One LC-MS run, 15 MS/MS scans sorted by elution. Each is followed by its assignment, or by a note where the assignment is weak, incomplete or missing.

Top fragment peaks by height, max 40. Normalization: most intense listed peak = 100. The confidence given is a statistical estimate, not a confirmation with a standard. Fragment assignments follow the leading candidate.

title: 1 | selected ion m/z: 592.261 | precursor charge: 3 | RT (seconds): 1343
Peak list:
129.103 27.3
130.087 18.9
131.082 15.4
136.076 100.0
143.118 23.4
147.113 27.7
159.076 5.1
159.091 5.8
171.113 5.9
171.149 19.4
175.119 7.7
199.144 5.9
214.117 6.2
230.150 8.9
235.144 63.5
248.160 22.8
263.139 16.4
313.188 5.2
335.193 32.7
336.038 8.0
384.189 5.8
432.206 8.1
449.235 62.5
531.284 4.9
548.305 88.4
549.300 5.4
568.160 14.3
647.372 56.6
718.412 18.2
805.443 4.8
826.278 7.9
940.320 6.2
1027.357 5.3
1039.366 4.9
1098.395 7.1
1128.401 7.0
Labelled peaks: nothing assigned
Candidate: unassigned
Observed mass: 1773.761 Da

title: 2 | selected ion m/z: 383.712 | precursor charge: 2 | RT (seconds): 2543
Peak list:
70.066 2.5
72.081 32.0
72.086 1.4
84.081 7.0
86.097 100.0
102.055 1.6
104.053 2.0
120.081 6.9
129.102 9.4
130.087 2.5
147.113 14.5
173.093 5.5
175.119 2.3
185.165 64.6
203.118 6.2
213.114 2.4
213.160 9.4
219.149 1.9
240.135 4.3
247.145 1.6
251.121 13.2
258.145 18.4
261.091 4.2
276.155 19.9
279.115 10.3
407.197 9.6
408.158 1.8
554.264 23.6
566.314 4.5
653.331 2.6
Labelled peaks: nothing assigned
Candidate: none found
Observed mass: 765.409 Da

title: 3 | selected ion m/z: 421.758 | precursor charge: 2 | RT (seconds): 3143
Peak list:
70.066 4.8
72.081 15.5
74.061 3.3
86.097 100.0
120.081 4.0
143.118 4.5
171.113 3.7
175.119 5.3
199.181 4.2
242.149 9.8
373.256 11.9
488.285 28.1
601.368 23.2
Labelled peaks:
175.119  y1
373.256  y3
488.285  y4
601.368  y5
242.149  b3
143.118  int(GL-28)
171.113  int(GL)
72.081  imm V
86.097  imm L/I
Candidate: AGLIDVVR
Probability correct: 70%
Competing matches: GAILDVVR, probability 10%
More than one sequence is compatible with the scan.
Observed mass: 841.501 Da

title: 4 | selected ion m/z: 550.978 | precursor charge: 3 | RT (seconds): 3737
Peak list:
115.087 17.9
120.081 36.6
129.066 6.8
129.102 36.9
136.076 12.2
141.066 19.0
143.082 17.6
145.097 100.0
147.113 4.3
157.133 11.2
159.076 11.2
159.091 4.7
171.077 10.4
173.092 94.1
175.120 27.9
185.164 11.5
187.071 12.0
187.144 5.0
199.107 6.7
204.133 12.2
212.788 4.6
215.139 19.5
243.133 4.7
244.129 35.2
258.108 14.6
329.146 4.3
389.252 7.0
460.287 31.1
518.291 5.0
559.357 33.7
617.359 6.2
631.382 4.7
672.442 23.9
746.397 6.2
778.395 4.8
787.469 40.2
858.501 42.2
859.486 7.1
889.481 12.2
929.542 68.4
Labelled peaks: nothing assigned
Candidate: none found
Observed mass: 1649.912 Da

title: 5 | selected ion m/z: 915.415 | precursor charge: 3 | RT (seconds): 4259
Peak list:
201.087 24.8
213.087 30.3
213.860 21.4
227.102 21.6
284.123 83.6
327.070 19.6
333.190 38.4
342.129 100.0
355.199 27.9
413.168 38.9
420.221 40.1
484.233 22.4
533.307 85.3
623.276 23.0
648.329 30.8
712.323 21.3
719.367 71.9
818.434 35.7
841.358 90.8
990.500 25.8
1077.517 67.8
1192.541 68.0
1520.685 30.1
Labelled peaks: nothing assigned
Candidate: no peptide assigned
Observed mass: 2743.223 Da

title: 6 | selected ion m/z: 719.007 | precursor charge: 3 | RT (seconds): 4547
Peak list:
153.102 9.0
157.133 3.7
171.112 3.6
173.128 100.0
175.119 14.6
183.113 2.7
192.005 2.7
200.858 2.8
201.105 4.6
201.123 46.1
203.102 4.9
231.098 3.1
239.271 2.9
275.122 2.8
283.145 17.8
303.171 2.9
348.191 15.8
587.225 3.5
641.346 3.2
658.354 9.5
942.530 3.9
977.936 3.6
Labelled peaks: nothing assigned
Candidate: no reliable match
Observed mass: 2153.999 Da

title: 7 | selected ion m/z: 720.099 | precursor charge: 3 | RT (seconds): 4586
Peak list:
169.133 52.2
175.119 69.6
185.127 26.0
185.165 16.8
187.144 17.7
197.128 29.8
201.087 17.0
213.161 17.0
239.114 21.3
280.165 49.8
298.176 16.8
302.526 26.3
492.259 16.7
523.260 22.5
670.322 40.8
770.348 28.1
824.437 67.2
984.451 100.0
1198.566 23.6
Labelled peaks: nothing assigned
Candidate: no reliable match
Observed mass: 2157.275 Da

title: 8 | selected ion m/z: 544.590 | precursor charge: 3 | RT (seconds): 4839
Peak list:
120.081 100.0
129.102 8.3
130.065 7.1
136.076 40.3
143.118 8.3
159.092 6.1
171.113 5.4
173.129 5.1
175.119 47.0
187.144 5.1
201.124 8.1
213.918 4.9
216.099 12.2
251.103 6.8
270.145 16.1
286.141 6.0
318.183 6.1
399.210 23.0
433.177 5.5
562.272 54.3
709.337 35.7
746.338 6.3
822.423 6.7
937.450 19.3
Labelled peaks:
175.119  y1
399.210  y3
562.272  y4
709.337  y5
822.423  y6
937.450  y7
433.177  b4
746.338  b7-64
143.118  int(GL-28)
171.113  int(GL)
251.103  int(YS)
286.141  int(GLD)
120.081  imm F
136.076  imm Y
Candidate: M[Oxidation]GLDYVDIFYSHR
Probability correct: 80%
Competing matches: MSVDYVDIFYSHR, probability 10%
More than one sequence is compatible with the scan.
Observed mass: 1630.748 Da

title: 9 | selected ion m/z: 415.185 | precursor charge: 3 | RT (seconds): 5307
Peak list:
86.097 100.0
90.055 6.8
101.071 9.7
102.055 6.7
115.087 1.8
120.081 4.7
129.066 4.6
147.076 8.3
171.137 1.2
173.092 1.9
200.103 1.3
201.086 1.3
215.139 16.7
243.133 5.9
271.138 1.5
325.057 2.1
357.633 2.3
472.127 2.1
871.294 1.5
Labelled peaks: nothing assigned
Candidate: not identified
Observed mass: 1242.533 Da

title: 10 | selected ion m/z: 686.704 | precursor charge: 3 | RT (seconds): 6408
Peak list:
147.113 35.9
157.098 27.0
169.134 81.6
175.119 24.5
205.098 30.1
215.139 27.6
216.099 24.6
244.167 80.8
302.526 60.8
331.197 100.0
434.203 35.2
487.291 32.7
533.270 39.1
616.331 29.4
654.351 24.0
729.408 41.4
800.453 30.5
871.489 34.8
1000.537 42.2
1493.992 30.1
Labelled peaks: nothing assigned
Candidate: no confident match
Observed mass: 2057.090 Da
Part of the spectrum fits: FGASAVPVSQLEAALEGVSPK (3+, m/z 686.37): y1 147.113, b2 205.098, y2 244.167, y3 331.197, b5 434.203, y5 487.291, b6 533.270, y6 616.331, y8 800.453, y9 871.489, y10 1000.537

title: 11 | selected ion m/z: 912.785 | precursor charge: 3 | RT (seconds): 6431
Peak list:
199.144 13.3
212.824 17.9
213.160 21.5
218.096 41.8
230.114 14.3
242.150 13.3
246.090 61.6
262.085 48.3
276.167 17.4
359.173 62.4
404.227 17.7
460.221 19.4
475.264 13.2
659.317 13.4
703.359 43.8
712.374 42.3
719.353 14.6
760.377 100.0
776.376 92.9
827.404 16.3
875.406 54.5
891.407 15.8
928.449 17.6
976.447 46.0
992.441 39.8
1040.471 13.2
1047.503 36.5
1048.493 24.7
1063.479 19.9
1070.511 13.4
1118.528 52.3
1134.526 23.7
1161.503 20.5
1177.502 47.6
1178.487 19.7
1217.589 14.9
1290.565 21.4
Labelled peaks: nothing assigned
Candidate: no peptide assigned
Observed mass: 2735.333 Da

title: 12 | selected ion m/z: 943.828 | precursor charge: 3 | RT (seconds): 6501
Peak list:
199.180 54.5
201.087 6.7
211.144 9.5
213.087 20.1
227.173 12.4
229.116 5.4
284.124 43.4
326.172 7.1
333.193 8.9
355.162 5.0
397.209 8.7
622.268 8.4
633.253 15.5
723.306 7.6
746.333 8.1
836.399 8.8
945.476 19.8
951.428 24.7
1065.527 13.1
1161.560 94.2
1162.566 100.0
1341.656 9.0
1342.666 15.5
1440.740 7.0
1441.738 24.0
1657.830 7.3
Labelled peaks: nothing assigned
Candidate: none found
Observed mass: 2828.462 Da

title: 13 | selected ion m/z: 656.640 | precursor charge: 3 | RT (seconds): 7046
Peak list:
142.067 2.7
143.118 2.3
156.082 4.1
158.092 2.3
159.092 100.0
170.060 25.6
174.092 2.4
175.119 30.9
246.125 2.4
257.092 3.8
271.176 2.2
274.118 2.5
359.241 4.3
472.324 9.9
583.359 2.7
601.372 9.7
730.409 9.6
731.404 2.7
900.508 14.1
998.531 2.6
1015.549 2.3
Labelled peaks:
175.119  y1
359.241  y3
601.372  y5
158.092  y1-17
583.359  y5-18
Candidate: VVYESM[Oxidation]EFDNHLELAR
Probability correct: 45%
Observed mass: 1966.898 Da

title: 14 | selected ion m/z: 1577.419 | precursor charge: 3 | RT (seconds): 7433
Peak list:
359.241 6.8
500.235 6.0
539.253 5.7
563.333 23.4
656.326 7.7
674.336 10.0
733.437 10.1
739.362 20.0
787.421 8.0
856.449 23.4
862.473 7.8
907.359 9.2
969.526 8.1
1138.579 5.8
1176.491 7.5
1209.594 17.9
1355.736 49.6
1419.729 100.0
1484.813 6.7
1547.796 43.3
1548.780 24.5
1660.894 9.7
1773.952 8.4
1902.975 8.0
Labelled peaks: nothing assigned
Candidate: none found
Observed mass: 4729.235 Da

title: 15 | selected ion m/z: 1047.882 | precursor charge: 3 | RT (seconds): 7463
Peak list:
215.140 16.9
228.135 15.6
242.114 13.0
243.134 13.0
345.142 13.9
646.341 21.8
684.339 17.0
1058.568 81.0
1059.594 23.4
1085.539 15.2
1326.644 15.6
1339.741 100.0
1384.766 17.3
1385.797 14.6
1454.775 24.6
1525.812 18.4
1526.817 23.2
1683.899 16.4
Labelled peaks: nothing assigned
Candidate: no peptide assigned
Observed mass: 3140.624 Da

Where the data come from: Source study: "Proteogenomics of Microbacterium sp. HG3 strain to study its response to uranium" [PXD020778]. Sample from Microbacterium sp. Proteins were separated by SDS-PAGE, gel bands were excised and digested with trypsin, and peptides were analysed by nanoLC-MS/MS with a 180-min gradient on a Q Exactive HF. Sample conditions: strain: HG3. Cleavage enzyme: trypsin. Acquisition was done on Q Exactive HF.